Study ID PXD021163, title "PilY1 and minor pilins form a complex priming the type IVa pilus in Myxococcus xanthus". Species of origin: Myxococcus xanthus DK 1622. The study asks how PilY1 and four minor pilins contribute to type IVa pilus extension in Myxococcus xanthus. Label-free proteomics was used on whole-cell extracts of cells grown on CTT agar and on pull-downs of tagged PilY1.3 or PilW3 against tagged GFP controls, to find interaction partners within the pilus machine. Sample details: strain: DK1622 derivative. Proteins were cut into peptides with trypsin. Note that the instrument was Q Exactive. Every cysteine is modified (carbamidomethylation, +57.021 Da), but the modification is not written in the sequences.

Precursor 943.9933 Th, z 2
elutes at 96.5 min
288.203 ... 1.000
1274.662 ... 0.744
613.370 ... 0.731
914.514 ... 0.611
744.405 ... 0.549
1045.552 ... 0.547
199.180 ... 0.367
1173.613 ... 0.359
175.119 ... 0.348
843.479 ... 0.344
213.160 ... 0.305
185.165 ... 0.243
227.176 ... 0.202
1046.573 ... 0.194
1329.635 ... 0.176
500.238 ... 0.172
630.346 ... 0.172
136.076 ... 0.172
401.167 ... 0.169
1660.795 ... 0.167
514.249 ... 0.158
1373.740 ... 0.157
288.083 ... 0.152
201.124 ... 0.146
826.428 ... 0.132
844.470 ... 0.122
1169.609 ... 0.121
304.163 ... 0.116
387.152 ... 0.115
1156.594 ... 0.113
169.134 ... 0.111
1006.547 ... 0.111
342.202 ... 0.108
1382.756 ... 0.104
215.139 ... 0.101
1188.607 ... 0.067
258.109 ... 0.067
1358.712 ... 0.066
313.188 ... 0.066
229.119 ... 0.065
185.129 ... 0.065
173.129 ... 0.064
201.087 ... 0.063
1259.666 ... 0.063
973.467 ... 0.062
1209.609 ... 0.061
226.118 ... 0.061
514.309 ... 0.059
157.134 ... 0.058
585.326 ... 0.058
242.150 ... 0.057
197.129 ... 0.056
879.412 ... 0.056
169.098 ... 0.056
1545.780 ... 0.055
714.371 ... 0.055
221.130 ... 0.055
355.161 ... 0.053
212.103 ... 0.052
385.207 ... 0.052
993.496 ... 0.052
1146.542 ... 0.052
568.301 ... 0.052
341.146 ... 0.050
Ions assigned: {"175.119": "y1 +R", "288.203": "y2 +L", "613.370": "y5 +PLD", "744.405": "y6 +M", "843.479": "y7 +V", "914.514": "y8 +A", "1045.552": "y9 +M", "1173.613": "y10 +Q", "1274.662": "y11 +T", "1373.740": "y12 +V", "1545.780": "y14 +GD", "1660.795": "y15 +D", "227.176": "b2 +LL", "342.202": "b3 +D", "514.249": "b5 +GD", "714.371": "b7 +VT", "973.467": "b9 +QM", "1156.594": "y10-NH3", "199.180": "a2", "173.129": "VT-CO internal", "201.124": "VT internal", "229.119": "LD internal", "288.083": "DGD internal", "387.152": "DGDV internal", "401.167": "LDGD internal"}
Leading candidate: LLDGDVTQMAVMPLDLR - 0.99
Error: +4.2 ppm
Bonds covered: 12 of 16
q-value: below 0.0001
Organism: Myxococcus xanthus
Neutral mass: 1885.972 Da